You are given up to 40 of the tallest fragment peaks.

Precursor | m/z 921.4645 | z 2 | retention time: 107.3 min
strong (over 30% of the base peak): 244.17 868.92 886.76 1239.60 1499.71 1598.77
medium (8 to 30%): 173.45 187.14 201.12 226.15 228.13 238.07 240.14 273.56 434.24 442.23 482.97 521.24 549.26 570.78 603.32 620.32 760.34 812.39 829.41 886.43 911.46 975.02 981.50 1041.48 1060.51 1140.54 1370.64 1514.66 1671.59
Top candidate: RFIQMYSDVVMEVPK - probable, 90%
PTMs: none; Chemical formula: C83H132N20O23S2; Monoisotopic mass: 1840.9216 Da; Precursor error: -3.9 ppm; Intensity explained: 44%; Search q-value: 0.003; Observed mass: 1840.914 Da; Residues the ladder does not order: R1-D8, P14-K15
Matched peaks: 226.15 y2-H2O; 244.17 y2; 521.24 b8(2+); 570.78 b9(2+); 603.32 y5; 620.32 b10(2+); 1041.48 b8; 1140.54 b9; 1239.60 b10; 1370.64 b11; 1499.71 b12; 1598.77 b13

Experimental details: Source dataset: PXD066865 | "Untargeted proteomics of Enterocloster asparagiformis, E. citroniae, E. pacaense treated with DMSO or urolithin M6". Sample conditions: material: cell lysate; treatment: vehicle (DMSO); time: 4 h. Proteins were cut into peptides with trypsin. The peptides were measured on Orbitrap Fusion.